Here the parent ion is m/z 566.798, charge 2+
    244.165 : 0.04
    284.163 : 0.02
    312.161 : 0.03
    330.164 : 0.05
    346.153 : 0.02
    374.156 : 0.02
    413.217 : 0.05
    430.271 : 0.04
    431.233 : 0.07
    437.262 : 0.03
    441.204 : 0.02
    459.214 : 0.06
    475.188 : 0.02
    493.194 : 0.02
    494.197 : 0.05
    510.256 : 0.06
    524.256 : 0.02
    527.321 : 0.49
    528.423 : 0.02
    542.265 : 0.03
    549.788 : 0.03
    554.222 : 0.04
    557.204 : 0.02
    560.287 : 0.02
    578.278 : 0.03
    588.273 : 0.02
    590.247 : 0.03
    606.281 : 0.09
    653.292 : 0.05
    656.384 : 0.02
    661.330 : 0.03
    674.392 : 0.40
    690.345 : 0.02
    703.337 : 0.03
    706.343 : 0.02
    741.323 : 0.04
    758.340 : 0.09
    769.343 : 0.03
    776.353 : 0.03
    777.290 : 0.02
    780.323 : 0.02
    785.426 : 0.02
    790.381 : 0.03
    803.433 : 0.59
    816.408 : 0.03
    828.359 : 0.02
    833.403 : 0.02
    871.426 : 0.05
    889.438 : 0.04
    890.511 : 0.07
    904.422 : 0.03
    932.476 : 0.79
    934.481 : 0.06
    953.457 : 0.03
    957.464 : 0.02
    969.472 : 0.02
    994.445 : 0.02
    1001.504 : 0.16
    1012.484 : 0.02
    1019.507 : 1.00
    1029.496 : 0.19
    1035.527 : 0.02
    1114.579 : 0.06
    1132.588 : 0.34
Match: LSEEFPSVPK (0.99)
Modified residues: none; Monoisotopic mass: 1131.5812 Da; Intensity explained: 76%; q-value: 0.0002; Precursor neutral mass: 1131.581 Da; Residues whose order the peaks leave open: S7-V8, P9-K10
Fragment ions: y9 = 1019.507, y8 = 932.476, y7 = 803.433, y5 = 527.321, y6 = 674.392, prec = 1132.588, y9-H2O = 1001.504, b5 = 606.281, internal FPSV = 431.233, y9++ = 510.256, b4 = 459.214, b3 = 330.164, b8-H2O = 871.426, y2 = 244.165, b8 = 889.438, y4 = 430.271, b3-H2O = 312.161, b6 = 703.337, b4-H2O = 441.204, internal PSV = 284.163, b5-H2O = 588.273, internal SEEF = 493.194, y7-H2O = 785.426, y6-H2O = 656.384

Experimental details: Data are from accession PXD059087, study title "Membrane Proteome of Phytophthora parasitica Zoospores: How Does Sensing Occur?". The sample material stems from Phytophthora nicotianae. Proteolytic enzyme: trypsin. What were the spectra measured on? timsTOF Pro.